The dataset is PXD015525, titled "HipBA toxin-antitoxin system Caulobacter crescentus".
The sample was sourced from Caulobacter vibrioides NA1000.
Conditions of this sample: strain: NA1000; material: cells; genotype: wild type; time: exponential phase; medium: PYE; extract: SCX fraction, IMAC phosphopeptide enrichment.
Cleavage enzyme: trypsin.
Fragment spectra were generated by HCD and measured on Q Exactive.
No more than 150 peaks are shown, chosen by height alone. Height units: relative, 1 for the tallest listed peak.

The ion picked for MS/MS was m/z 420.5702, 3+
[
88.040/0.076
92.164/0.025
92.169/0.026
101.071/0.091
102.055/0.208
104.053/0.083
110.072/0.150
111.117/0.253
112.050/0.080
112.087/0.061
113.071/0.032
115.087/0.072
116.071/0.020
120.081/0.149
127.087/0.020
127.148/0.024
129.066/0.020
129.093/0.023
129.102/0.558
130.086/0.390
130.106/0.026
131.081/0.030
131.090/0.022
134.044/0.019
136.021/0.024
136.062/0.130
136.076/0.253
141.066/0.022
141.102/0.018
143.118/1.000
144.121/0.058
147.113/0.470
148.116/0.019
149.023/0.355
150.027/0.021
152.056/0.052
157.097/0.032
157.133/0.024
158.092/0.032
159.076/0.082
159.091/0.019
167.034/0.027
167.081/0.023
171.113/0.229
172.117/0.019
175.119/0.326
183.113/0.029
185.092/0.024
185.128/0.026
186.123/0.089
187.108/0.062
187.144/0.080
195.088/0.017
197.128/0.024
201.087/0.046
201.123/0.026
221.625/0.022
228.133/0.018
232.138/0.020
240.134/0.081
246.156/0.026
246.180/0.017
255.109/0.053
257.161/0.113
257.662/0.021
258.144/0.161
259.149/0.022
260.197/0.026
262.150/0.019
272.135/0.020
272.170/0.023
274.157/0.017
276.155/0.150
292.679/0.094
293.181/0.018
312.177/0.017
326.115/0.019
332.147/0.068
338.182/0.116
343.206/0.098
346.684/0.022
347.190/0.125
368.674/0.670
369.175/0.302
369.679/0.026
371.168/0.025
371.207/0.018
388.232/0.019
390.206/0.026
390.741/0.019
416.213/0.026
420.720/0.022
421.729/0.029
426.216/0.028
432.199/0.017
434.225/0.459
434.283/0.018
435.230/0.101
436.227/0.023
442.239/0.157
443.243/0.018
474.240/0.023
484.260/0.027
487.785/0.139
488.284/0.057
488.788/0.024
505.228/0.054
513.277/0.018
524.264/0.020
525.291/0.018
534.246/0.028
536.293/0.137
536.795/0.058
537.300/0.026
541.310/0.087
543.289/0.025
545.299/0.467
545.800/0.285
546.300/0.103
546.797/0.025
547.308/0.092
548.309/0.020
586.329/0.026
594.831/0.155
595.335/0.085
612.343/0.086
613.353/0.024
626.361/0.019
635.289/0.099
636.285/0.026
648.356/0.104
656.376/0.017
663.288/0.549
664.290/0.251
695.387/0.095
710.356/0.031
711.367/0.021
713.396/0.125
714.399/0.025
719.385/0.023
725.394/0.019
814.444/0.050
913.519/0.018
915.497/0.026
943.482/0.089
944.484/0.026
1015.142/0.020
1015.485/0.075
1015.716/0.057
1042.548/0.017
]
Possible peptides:
  AVDRVATISAEK (near certain)
Formula: C53H94N16O19; Theoretical neutral mass: 1258.6881 Da; Backbone bonds with an ion: 11 of 11; From protein: Beta sliding clamp (dnaN, B8GXP6); Residues: 272-283; Taxon: Caulobacter vibrioides; Observed mass: 1258.689 Da
Ion assignments: 143.118 = a2 | 129.102 = y1-H2O | 147.113 = y1 | 545.299 = y10++ | 434.225 = y4 | 130.086 = y1-NH3 | 545.800 = y10++ isotope | 171.113 = b2 | 102.055 = imm(E) | 258.144 = a3 | 442.239 = b4 | 594.831 = y11++ | 276.155 = y2 | 487.785 = y9++ | 536.293 = y10-H2O++ | 713.396 = b7 | 347.190 = y3 | 648.356 = y6 | 546.300 = y10++ 2nd isotope | 435.230 = y4 isotope | 695.387 = b7-H2O | 541.310 = b5 | 612.343 = b6 | 595.335 = y11++ isotope | 159.076 = internal SA | 88.040 = imm(D) | 112.087 = imm(R-NH3) | 144.121 = a2 isotope | 536.795 = y10-H2O++ isotope | 488.284 = y9++ isotope | 201.087 = internal AE | 131.081 = internal SA-CO | 183.113 = internal IS-H2O | 484.260 = b10-NH3++ | 201.123 = internal IS | 537.300 = y10-H2O++ 2nd isotope | 130.106 = y1-H2O isotope | 416.213 = y4-H2O | 546.797 = y10++ 3rd isotope | 714.399 = b7 isotope | 488.788 = y9++ 2nd isotope | 719.385 = y7 | 259.149 = a3 isotope | 141.066 = internal SA-H2O | 131.090 = y1-NH3 isotope | 221.625 = b4++ | 272.135 = internal DR | 148.116 = y1 isotope | 262.150 = b5-H2O++ | 172.117 = b2 isotope | 443.243 = b4 isotope | 913.519 = b9 | 371.207 = internal VDR | 274.157 = y5++